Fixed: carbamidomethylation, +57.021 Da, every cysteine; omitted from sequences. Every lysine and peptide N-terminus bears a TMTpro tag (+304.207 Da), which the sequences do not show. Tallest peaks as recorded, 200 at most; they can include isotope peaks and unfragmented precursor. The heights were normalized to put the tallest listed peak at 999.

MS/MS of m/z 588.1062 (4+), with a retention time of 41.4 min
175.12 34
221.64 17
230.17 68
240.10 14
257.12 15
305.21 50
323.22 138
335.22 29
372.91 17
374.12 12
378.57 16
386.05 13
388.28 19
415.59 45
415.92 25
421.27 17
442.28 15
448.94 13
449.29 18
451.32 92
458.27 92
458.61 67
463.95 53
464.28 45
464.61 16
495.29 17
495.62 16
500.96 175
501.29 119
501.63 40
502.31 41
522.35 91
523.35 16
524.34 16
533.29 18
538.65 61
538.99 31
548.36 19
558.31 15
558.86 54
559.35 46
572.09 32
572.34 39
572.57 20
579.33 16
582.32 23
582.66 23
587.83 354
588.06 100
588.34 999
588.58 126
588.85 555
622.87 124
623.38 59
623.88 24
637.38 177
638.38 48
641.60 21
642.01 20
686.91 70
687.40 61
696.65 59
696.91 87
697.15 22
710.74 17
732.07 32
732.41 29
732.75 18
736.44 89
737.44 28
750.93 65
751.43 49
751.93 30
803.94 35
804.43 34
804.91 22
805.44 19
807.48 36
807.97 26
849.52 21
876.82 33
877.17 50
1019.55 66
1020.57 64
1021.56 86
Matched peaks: y1 +K (451.32) | y2 +A (522.35) | y3 +D (637.38) | y4 +V (736.44) | y5 +L (849.52) | b1(2+) +H (221.64) | b3(2+) +KE (502.31) | b4(2+) +L (558.86) | b4(3+) (372.91) | b5(2+) +Q (622.87) | b5(3+) (415.59) | b6(2+) +Q (686.91) | b6(3+) (458.27) | b7(2+) +Q (750.93) | b7(3+) (500.96) | b8(2+) +L (807.48) | b8(3+) (538.65) | cleaved tag (305.21) | b5(3+) iso1 (415.92) | b6(3+) iso1 (458.61) | y2 iso1 (523.35) | b8(3+) iso1 (538.99) | b5(2+) iso1 (623.38) | b5(2+) iso2 (623.88) | y3 iso1 (638.38) | y4 iso1 (737.44) | b7(2+) iso1 (751.43) | b7(2+) iso2 (751.93)
Sequences that fit:
1. HKELQQQLVDAK 90%
PTMs: only the fixed ones; Elemental formula: C86[13C]21H180N22[15N]6O29; Monoisotopic mass: 2348.3998 Da; Error: -1.7 ppm; Order not shown by the fragments: K2-E3

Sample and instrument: Organisms in this study: Homo sapiens and Bos taurus. Sample conditions: strain: Expi293; material: cell line tryptic peptides; treatment: Tris quench. Digest: trypsin. Note that the data were acquired on Orbitrap Ascend with HCD fragmentation.